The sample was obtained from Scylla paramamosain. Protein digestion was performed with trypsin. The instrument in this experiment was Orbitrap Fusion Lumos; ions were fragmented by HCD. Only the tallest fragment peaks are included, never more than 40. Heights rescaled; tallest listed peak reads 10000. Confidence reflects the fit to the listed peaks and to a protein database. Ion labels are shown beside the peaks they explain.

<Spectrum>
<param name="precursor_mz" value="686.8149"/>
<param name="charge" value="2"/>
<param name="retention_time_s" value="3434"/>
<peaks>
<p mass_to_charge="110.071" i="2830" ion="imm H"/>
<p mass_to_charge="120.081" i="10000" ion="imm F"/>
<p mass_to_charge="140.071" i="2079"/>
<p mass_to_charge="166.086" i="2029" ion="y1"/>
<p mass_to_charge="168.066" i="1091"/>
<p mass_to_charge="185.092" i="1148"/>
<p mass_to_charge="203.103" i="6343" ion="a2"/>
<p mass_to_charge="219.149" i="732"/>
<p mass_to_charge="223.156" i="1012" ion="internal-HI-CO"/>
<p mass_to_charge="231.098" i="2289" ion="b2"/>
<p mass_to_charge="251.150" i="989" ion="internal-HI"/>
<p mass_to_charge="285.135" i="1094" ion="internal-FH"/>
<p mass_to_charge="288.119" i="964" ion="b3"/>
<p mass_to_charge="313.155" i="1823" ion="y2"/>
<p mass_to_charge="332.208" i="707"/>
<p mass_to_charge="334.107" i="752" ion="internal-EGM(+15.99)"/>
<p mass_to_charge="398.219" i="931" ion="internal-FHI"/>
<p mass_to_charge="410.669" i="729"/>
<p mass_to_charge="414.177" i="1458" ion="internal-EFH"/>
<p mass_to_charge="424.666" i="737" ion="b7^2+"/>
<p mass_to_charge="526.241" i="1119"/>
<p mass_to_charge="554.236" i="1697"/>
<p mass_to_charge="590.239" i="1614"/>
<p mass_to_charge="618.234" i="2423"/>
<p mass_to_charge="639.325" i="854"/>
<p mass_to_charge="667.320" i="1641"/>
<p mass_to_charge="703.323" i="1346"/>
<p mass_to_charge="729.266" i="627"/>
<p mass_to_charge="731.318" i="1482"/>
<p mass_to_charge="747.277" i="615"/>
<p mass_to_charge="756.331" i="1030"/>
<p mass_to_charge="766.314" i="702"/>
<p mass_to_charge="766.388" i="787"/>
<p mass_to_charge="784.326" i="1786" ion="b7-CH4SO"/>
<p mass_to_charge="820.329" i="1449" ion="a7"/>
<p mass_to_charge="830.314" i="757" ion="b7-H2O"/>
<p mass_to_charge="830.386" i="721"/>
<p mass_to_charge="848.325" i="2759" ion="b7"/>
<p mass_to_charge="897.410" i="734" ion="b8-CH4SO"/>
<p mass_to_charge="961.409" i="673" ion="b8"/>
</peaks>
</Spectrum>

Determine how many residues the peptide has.
11 residues in total.

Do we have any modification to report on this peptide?
Yes. Reportable: oxidation on M4.

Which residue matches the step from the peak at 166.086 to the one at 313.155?
Peak-to-peak difference 147.069; matches phenylalanine (F), residue mass 147.068.

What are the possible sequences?
TEGM(+15.99)EFHIVFF (high)

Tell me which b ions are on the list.
b2, b3, b7 and b8.